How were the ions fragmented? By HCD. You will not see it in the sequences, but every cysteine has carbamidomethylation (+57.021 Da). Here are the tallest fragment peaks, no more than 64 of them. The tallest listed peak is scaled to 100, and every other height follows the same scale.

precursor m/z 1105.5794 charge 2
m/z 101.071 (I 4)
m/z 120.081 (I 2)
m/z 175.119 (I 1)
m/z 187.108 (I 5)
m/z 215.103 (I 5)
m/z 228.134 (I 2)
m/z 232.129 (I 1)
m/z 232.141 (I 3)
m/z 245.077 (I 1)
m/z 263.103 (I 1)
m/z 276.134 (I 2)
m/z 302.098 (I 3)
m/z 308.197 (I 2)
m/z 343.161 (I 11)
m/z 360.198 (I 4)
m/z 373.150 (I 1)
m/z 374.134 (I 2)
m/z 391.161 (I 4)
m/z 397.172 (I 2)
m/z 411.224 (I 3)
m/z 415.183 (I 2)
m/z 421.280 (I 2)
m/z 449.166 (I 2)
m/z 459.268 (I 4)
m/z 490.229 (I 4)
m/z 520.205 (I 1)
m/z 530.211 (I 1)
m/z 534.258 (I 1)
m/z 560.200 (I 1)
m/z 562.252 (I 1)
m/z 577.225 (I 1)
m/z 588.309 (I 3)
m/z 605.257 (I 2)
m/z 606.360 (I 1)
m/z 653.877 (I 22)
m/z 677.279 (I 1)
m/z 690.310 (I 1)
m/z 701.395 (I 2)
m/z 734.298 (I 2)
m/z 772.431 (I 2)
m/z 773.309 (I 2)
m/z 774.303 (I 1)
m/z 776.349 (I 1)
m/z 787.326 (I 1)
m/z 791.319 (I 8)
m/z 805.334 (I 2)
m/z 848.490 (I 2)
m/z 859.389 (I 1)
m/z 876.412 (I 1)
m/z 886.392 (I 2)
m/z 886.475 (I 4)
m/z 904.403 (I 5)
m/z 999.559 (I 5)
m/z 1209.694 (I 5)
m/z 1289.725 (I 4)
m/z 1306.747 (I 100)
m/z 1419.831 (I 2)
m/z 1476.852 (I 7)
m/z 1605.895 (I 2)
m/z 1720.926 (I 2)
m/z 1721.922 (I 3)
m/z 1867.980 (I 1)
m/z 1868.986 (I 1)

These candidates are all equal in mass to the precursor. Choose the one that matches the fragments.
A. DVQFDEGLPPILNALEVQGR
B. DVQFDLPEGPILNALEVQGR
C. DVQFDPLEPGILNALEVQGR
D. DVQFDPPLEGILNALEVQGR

A: DVQFDEGLPPILNALEVQGR.

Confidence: almost certain
Annotation:
y12: 1306.747
y12++: 653.877
b3: 343.161
b7: 791.319
y14: 1476.852
y9: 999.559
a2: 187.108
y11: 1209.694
b2: 215.103
b8: 904.403
imm. Q: 101.071
y8: 886.475
int. QFD: 391.161
y4: 459.268
b4: 490.229
y3: 360.198
y12-NH3: 1289.725
y5: 588.309
int. DEG: 302.098
y16 isotope: 1721.922
y2: 232.141
b5: 605.257
y16: 1720.926
y15: 1605.895
int. VQ: 228.134
y13: 1419.831
int. FDEG: 449.166
b7-H2O: 773.309
y7: 772.431
y6: 701.395
int. DEGL: 415.183
int. LPPI: 421.280
b6: 734.298
int. QF: 276.134
imm. F: 120.081
b8-H2O: 886.392
int. LPP: 308.197
y17 isotope: 1868.986
int. QFDE: 520.205
y1: 175.119
int. FD: 263.103
int. DE: 245.077
y17: 1867.980
a8: 876.412
int. PPILNA: 606.360